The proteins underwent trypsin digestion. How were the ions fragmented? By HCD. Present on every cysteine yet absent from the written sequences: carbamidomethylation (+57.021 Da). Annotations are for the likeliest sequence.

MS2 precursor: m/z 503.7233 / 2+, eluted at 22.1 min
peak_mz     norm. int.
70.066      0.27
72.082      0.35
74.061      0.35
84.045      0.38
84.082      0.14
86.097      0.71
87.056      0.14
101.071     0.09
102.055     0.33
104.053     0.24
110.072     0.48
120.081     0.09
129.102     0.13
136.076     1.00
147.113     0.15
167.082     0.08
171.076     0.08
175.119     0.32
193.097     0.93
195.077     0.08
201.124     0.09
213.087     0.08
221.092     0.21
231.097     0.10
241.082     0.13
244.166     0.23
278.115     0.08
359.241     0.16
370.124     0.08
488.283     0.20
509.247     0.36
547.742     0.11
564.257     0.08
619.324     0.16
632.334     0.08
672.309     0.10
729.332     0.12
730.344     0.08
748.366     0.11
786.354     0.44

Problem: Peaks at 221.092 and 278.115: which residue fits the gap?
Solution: Observed difference: 57.023. Matching residue: glycine (G). Residue mass: 57.021.

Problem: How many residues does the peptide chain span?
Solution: 10 residues long.

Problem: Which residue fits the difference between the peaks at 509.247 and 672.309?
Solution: The gap equals 163.062 and corresponds to tyrosine (Y), which has a residue mass of 163.063.

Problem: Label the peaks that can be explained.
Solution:
m/z 175.119: y1+
m/z 509.247: y5+
m/z 672.309: y6+
m/z 729.332: y7+
m/z 786.354: y8+
m/z 221.092: b2+
m/z 278.115: b3+
m/z 193.097: a2+
m/z 136.076: Imm-Y

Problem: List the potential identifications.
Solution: {"GYGGYGGYGR": 0.99}
Likely also present: EEEMEALR, charge 2, m/z 503.73; its peaks: y3+ 359.241, y4+ 488.283, y5+ 619.324, y6+ 748.366